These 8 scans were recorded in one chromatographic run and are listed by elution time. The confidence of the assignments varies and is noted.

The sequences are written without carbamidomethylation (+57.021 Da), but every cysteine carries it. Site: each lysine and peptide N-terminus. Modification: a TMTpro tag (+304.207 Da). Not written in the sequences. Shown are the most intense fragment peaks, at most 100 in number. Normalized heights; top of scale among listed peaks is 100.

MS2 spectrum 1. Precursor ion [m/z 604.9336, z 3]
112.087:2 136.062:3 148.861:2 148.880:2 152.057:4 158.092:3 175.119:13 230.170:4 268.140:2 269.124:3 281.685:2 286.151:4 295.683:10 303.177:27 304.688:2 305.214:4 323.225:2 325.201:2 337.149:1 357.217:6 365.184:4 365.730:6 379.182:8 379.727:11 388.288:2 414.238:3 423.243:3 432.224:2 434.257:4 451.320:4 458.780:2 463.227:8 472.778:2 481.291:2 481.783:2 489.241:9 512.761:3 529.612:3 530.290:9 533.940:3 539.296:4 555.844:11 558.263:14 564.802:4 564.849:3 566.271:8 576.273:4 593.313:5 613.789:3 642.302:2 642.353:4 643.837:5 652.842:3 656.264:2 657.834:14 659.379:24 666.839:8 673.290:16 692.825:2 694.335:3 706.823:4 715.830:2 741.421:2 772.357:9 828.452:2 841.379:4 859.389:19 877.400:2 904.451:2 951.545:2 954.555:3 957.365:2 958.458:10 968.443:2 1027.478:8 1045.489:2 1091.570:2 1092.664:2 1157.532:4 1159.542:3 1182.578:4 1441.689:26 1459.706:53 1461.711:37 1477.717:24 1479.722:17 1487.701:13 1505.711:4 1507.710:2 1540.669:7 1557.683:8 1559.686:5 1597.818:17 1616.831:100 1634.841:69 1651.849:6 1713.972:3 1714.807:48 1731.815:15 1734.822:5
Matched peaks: 175.119 y1 +R; 303.177 y2 +Q; 432.224 y3 +E; 489.241 y4 +G; 957.365 y8; 434.257 b1 +E; 295.683 b2^2 +R; 379.182 b3^2 +S(ph); 158.092 y1-NH3; 286.151 y2-NH3; 558.263 y5-H3PO4; 673.290 y6-H3PO4; 337.149 y6-H3PO4^2; 772.357 y7-H3PO4; 859.389 y8-H3PO4; 958.458 y9-H3PO4; 659.379 b3-H3PO4; 379.727 b4-H3PO4^2; 423.243 b5-H3PO4^2; 463.227 b5-H2O^2; 472.778 b6-H3PO4^2; 512.761 b6-H2O^2; 530.290 b7-H3PO4^2; 613.789 b8-H3PO4^2; 642.302 b9-H3PO4^2; 706.823 b10-H3PO4^2; 112.087 imm. R-NH3; 305.214 cleaved tag
Interpretation: ERS(ph)VSVDS(ph)GEQR (very strong, 99%)
Cleavages seen: 8 of 11 | Neutral mass: 1811.779 Da | Order not fixed by the main ion series: S5-S8

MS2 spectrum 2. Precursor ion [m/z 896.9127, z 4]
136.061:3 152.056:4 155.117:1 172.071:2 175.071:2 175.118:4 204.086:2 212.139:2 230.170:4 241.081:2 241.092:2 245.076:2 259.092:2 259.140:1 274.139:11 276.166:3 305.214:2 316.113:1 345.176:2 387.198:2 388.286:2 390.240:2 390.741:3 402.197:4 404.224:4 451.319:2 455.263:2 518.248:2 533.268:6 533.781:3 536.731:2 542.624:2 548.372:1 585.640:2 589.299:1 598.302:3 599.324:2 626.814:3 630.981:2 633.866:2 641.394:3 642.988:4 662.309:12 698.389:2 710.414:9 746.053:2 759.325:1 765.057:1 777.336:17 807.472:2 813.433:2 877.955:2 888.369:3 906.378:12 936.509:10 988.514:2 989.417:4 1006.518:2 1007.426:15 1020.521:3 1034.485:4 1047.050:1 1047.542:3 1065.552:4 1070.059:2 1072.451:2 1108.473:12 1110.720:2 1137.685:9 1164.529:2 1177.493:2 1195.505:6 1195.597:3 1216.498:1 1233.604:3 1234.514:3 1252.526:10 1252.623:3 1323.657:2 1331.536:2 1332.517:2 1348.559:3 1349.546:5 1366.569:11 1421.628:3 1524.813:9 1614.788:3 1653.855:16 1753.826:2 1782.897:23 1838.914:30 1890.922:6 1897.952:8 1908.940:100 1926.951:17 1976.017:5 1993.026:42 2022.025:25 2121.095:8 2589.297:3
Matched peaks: 175.118 y1 +R; 276.166 y2 +T; 404.224 y3 +Q; 533.268 y4 +E; 662.309 y5 +E; 777.336 y6 +D; 906.378 y7 +E; 1007.426 y8 +T; 1108.473 y9 +T; 1195.505 y10 +S; 1252.526 y11 +G; 1366.569 y12 +N; 1137.685 b4; 633.866 b5^2 +E; 698.389 b6^2 +E; 1524.813 b7 +E; 1653.855 b8 +E; 1782.897 b9 +E; 259.140 y2-NH3; 387.198 y3-NH3; 759.325 y6-H2O; 888.369 y7-H2O; 989.417 y8-H2O; 1177.493 y10-H2O; 1234.514 y11-H2O; 1348.559 y12-H2O; 1349.546 y12-NH3; 1908.940 b11-H3PO4; 2022.025 b12-H3PO4; 2121.095 b13-H3PO4; 172.071 int NG; 241.081 int EE-H2O; 245.076 int ED; 259.092 int EE; 316.113 int EEG; 305.214 cleaved tag
Interpretation: KREDEEEEEGS(ph)IVNGSTTEDEEQTR (very strong, 99%)
Cleavages seen: 18 of 24 | Neutral mass: 3583.622 Da | Order not fixed by the main ion series: K1-D4, G10-V13

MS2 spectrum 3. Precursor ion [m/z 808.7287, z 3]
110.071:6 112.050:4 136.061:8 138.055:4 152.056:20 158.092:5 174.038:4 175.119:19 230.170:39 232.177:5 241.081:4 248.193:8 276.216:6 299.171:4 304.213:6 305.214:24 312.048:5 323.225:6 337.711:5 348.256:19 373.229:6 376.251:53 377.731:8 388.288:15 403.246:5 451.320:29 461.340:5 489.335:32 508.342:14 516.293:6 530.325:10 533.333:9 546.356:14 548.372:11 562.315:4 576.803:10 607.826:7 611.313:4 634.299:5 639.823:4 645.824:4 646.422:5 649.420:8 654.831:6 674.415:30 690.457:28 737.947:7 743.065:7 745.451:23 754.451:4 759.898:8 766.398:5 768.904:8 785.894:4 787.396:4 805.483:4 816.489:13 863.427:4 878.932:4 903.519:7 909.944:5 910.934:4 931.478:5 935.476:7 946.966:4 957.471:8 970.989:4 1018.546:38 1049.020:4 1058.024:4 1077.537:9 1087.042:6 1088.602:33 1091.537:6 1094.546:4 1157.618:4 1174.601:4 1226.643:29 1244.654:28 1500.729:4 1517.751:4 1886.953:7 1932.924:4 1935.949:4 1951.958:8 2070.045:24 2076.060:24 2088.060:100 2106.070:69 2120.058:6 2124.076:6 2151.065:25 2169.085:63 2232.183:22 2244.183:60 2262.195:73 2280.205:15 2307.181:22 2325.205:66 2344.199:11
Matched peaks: 175.119 y1 +R; 304.213 y2^2 +K; 754.451 y3 +M(ox); 377.731 y3^2; 576.803 y7^2; 376.251 b1 +A; 489.335 b2 +L; 546.356 b3 +G; 674.415 b4 +Q; 745.451 b5 +A; 816.489 b6 +A; 903.519 b7 +S; 1018.546 b8 +D; 158.092 y1-NH3; 690.457 y3-CH4SO; 805.483 y4-CH4SO; 1088.602 y7-CH4SO; 611.313 y8-H3PO4^2; 654.831 y9-H3PO4^2; 1174.601 b10-H3PO4; 348.256 a1; 461.340 a2; 646.422 a4; 787.396 precursor-CH4SO^3; 299.171 int LGQ; 305.214 cleaved tag
Interpretation: ALGQAASDSS(ph)GPEDM(ox)KR (strong, 95%); alternatively ALGQAASDS(ph)SGPEDM(ox)KR (very weak, 5%)
Cleavages seen: 12 of 16 | Neutral mass: 2423.164 Da | Order not fixed by the main ion series: S9-S10, G11-D14

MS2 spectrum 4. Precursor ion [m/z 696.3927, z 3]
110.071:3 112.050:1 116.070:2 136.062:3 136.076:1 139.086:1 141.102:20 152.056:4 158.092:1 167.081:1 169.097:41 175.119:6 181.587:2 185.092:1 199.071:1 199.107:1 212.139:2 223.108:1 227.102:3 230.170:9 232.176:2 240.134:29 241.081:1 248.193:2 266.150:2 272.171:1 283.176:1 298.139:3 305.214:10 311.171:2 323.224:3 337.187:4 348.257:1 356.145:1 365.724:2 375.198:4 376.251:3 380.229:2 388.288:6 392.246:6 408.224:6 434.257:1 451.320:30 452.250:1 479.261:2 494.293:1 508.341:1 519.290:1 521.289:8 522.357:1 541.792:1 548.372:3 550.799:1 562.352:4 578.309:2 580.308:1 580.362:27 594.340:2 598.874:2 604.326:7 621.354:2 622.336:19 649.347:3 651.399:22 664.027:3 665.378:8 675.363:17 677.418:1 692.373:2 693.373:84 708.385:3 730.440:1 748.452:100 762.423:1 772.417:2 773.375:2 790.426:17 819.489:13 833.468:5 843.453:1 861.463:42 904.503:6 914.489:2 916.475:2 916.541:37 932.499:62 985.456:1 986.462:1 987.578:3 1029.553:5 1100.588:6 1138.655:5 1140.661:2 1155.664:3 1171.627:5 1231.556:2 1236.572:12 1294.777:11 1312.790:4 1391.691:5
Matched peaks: 451.320 y1 +K; 580.362 y2 +E; 651.399 y3 +A; 748.452 y4 +P; 819.489 y5 +A; 916.541 y6 +P; 987.578 y7 +A; 494.293 y7^2; 1155.664 y9 +PA; 392.246 b1 +S; 521.289 b2 +E; 622.336 b3 +T; 693.373 b4 +A; 790.426 b5 +P; 861.463 b6 +A; 932.499 b7 +A; 1029.553 b8 +P; 1100.588 b9 +A; 1171.627 b10 +A; 562.352 y2-H2O; 730.440 y4-H2O; 365.724 y4-H2O^2; 604.326 b3-H2O; 675.363 b4-H2O; 772.417 b5-H2O; 843.453 b6-H2O; 914.489 b7-H2O; 594.340 a3; 665.378 a4; 833.468 a6; 904.503 a7; 141.102 int AP-CO; 169.097 int AP; 240.134 int APA; 266.150 int PAP; 298.139 int PAE; 311.171 int APAA; 337.187 int PAAP; 408.224 int PAAPA; 479.261 int PAAPAA; 305.214 cleaved tag
Interpretation: SETAPAAPAAPAPAEK (very strong, 99%)
Cleavages seen: 15 of 15 | Neutral mass: 2086.156 Da | Order not fixed by the main ion series: none

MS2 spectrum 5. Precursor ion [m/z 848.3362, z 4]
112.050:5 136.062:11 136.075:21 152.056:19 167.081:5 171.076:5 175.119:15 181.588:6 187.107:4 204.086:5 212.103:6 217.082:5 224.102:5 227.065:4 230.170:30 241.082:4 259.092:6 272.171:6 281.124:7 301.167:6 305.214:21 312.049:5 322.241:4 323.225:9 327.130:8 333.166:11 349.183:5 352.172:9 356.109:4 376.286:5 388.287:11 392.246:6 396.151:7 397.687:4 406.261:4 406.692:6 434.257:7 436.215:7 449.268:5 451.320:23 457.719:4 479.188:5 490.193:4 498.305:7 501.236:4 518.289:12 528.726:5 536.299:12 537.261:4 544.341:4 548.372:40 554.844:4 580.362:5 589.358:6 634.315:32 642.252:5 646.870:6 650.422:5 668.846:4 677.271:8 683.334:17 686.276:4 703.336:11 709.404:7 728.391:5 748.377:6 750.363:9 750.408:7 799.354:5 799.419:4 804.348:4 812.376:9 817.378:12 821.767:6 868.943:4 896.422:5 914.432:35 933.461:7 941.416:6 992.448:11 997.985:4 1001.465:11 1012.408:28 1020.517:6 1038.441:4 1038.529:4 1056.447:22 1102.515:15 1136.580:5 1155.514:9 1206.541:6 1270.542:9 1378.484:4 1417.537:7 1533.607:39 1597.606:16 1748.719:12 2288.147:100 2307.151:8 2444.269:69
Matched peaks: 175.119 y1 +R; 349.183 y3 +SS; 436.215 y4 +S; 537.261 y5 +T; 634.315 y6 +P; 1012.408 y9 +PNS(ph); 392.246 b1 +S; 449.268 b2 +G; 536.299 b3 +S; 683.334 b4 +M(ox); 812.376 b5 +E; 941.416 b6 +E; 1056.447 b7 +D; 1155.514 b8 +V; 1270.542 b9 +D; 703.336 y7-H3PO4; 352.172 y7-H3PO4^2; 817.378 y8-H3PO4; 914.432 y9-H3PO4; 457.719 y9-H3PO4^2; 1001.465 y10-H3PO4; 501.236 y10-H3PO4^2; 1102.515 y11-H3PO4; 518.289 b3-H2O; 748.377 b5-CH4SO; 992.448 b7-CH4SO; 1038.441 b7-H2O; 1206.541 b9-CH4SO; 212.103 int PGG; 327.130 int PGGD; 490.193 int PGGDY; 136.075 imm. Y; 305.214 cleaved tag
Interpretation: SGSM(ox)EEDVDTS(ph)PGGDYYTSPNS(ph)PTSSSR (weak, 60%); alternatively SGSM(ox)EEDVDTSPGGDY(ph)YTSPNS(ph)PTSSSR (very weak, 20%); alternatively SGSM(ox)EEDVDTSPGGDYY(ph)TSPNS(ph)PTSSSR (very weak, 10%); alternatively SGSM(ox)EEDVDT(ph)SPGGDYYTSPNS(ph)PTSSSR (very weak, 5%)
Neutral mass: 3389.316 Da

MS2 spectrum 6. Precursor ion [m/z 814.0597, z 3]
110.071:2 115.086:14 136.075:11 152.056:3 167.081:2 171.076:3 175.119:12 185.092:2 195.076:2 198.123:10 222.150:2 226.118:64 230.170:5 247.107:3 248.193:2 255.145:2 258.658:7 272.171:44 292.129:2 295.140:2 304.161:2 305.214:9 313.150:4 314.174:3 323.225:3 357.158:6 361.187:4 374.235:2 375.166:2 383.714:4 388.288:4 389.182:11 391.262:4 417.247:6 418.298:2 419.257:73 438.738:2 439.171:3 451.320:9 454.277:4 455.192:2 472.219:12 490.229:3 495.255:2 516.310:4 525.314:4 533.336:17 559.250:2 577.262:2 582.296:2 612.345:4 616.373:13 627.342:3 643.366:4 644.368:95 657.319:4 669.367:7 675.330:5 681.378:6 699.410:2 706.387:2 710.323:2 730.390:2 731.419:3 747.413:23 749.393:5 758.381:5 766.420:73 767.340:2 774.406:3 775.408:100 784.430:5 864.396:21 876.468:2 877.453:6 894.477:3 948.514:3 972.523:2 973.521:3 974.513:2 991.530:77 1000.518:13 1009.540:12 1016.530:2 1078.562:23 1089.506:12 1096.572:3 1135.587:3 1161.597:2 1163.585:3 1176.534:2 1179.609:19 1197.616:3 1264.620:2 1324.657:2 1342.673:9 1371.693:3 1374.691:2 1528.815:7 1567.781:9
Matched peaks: 175.119 y1 +R; 272.171 y2 +P; 439.171 y3 +S(ph); 710.323 y6 +SAL; 767.340 y7 +G; 864.396 y8 +P; 1089.506 y10 +PQ; 1176.534 y11 +S; 419.257 b1 +N; 516.310 b2 +P; 644.368 b3 +Q; 775.408 b4 +M; 1000.518 b6 +PQ; 1163.585 b7 +Y; 1264.620 b8 +T; 255.145 y2-NH3; 454.277 y4-H3PO4; 525.314 y5-H3PO4; 612.345 y6-H3PO4; 669.367 y7-H3PO4; 375.166 y7-H2O^2; 766.420 y8-H3PO4; 383.714 y8-H3PO4^2; 894.477 y9-H3PO4; 991.530 y10-H3PO4; 1078.562 y11-H3PO4; 1179.609 y12-H3PO4; 1342.673 y13-H3PO4; 1567.781 y15-H3PO4; 627.342 b3-NH3; 758.381 b4-NH3; 391.262 a1; 616.373 a3; 747.413 a4; 972.523 a6; 1135.587 a7; 167.081 int SP-H2O; 185.092 int SP; 198.123 int PQ-CO; 226.118 int PQ; 292.129 int QY; 295.140 int SPQ-H2O; 313.150 int SPQ; 357.158 int PQM; 389.182 int PQY; 490.229 int PQYT; 577.262 int PQYTS; 136.075 imm. Y; 305.214 cleaved tag
Interpretation: NPQMPQYTSPQPGSALS(ph)PR (very strong, 99%)
Cleavages seen: 14 of 18 | Neutral mass: 2439.157 Da | Order not fixed by the main ion series: P5-Q6, P10-Q11, S14-L16

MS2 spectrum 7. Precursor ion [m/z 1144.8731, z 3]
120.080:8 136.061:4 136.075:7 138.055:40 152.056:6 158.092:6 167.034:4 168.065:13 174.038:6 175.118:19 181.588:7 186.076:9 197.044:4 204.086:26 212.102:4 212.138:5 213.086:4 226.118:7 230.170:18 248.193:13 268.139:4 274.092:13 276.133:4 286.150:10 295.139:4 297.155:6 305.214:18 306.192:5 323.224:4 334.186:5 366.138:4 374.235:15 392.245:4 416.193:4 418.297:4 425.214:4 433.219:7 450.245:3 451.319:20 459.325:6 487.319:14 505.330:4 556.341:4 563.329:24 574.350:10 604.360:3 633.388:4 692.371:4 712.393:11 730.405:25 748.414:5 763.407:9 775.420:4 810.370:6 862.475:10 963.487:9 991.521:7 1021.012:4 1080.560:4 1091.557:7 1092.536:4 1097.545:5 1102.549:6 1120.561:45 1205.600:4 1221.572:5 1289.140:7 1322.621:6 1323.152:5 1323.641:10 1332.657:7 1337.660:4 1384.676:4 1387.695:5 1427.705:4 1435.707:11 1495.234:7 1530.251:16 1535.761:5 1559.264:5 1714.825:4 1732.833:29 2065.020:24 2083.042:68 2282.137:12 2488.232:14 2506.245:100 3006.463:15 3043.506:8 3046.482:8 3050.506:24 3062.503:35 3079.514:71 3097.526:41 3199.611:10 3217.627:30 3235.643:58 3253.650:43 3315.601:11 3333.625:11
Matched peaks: 175.118 y1 +R; 450.245 y3 +FQ; 563.329 y4 +L; 692.371 y5 +E; 763.407 y6 +A; 862.475 y7 +V; 991.521 y8 +E; 1120.561 y9 +E; 1322.621 y11 +SD; 1435.707 y12 +L; 1732.833 y15 +PAE; 2083.042 y18 +PPR; 2282.137 y20 +AQ; 1205.600 y21^2 +Q; 392.245 b1 +S; 505.330 b2 +L; 158.092 y1-NH3; 286.150 y2-NH3; 433.219 y3-NH3; 1102.549 y9-H2O; 1714.825 y15-H2O; 2065.020 y18-H2O; 1097.545 y19-NH3^2; 487.319 b2-H2O; 574.350 b3-H3PO4; 297.155 int PQA; 425.214 int PQAQ; 120.080 imm. F; 305.214 cleaved tag
Interpretation: SLS(ph)SS(ph)PQAQPPRPAELSDEEVAELFQR (weak, 40%); alternatively SLS(ph)S(ph)SPQAQPPRPAELSDEEVAELFQR (very weak, 35%); alternatively SLSS(ph)S(ph)PQAQPPRPAELSDEEVAELFQR (very weak, 25%)
Neutral mass: 3431.597 Da

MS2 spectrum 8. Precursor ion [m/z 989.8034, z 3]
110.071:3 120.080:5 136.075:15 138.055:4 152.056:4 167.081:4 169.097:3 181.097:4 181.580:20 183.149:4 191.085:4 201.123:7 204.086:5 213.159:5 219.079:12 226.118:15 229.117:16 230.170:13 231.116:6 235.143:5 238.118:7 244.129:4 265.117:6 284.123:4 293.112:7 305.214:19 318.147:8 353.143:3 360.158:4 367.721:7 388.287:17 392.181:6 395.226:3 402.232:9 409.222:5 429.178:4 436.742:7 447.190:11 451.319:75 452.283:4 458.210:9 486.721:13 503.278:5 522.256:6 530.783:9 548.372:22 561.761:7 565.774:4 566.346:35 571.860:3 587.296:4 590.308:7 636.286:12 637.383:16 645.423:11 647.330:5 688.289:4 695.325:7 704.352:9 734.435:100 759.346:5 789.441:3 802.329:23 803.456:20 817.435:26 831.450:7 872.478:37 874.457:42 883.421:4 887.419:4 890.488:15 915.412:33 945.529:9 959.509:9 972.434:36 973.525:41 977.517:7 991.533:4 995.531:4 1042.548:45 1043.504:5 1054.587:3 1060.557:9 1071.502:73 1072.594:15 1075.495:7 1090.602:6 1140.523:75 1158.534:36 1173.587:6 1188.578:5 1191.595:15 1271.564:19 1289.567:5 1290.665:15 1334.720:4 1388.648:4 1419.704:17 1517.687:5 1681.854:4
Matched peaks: 451.319 y1 +K; 566.346 y2 +D; 637.383 y3 +A; 734.435 y4 +P; 367.721 y4^2; 1075.495 y7 +SSS(ph); 1188.578 y8 +L; 688.289 b3 +S(ph)ES; 802.329 b5 +GG; 915.412 b6 +L; 972.434 b7 +G; 1071.502 b8 +V; 1158.534 b9 +S; 1289.567 b10 +M; 1388.648 b11 +V; 1517.687 b12 +E; 803.456 y5-H3PO4; 883.421 y5-H2O; 402.232 y5-H3PO4^2; 890.488 y6-H3PO4; 977.517 y7-H3PO4; 1090.602 y8-H3PO4; 503.278 b2-H3PO4; 590.308 b3-H3PO4; 647.330 b4-H3PO4; 704.352 b5-H3PO4; 817.435 b6-H3PO4; 874.457 b7-H3PO4; 973.525 b8-H3PO4; 1060.557 b9-H3PO4; 1140.523 b9-H2O; 1191.595 b10-H3PO4; 1271.564 b10-H2O; 1290.665 b11-H3PO4; 1419.704 b12-H3PO4; 887.419 a6; 1043.504 a8; 169.097 int PA; 191.085 int SM-CO; 201.123 int LS; 213.159 int VL; 219.079 int SM; 226.118 int GVS-H2O; 229.117 int VE; 231.116 int MV; 244.129 int GVS; 265.117 int EY-CO; 284.123 int PAD; 293.112 int EY; 318.147 int VSM; 360.158 int MVE; 392.181 int VEY; 447.190 int SMVE; 136.075 imm. Y; 305.214 cleaved tag
Interpretation: S(ph)ESGGLGVSMVEYVLSSS(ph)PADK (moderate, 70%); alternatively SES(ph)GGLGVSMVEYVLSSS(ph)PADK (very weak, 30%)
Neutral mass: 2966.388 Da

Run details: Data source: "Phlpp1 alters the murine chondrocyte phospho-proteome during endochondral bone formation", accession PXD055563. The sample derives from Mus musculus. The study asks whether the phosphatases Phlpp1 and Phlpp2 regulate endochondral ossification and how their loss changes chondrocyte signaling. Chondrocytes from wild type, Phlpp1-/-, Phlpp2-/- and Phlpp1/2 double knockout mice were profiled by TMTpro-multiplexed total and phospho-proteomics, alongside transcriptomics. Sample conditions: material: chondrocytes; extract: phosphopeptide enriched (Fe-NTA); fraction: 08. Digestion: trypsin. Instrument of acquisition: Orbitrap Fusion Lumos.